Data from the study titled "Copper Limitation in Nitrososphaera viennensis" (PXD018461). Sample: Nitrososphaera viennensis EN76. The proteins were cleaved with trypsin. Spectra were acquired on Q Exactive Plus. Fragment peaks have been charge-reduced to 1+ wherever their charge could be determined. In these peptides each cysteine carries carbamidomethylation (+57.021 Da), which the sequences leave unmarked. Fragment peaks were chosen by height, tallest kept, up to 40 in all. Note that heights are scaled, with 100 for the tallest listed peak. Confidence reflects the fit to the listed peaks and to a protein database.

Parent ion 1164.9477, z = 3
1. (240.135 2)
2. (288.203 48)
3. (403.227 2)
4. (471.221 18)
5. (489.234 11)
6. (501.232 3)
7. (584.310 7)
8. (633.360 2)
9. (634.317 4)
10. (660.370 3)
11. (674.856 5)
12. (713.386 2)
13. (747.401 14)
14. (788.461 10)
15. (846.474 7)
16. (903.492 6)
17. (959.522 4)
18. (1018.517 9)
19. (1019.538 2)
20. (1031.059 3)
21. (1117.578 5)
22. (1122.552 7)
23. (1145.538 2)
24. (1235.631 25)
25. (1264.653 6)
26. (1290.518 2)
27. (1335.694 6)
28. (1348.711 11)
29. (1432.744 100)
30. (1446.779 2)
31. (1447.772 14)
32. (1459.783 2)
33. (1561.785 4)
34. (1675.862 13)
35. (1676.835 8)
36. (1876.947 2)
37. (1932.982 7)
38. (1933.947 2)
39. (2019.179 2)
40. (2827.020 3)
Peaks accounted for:
1432.744: y13
288.203: y2
1235.631: b11
471.221: b4-H2O
1447.772: b13
489.234: b4
1348.711: b12
788.461: y7
1018.517: y9
584.310: b5-H2O
1932.982: y18
1122.552: b10
1264.653: y11
903.492: y8
1335.694: y12
1117.578: y10
674.856: b12++
1561.785: y14
660.370: y6
1031.059: b19++
403.227: y3
Suggested sequence: [-17.0265]-QLYTIGGKDYLIVIGSLNEPAFVDDKTGVDLR (confidence 99%)
Elemental formula: C159H250N38O50; Precursor error: +0.7 ppm; Bonds covered: 17 of 31; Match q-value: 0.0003; Source protein: Uncharacterized protein (NVIE_1457, A0A060HQ44); Location: 30-61; Protein's organism: Nitrososphaera viennensis; Residues whose order the peaks leave open: Q1-T4, I5-Y10, G15-N18, T27-V29, L31-R32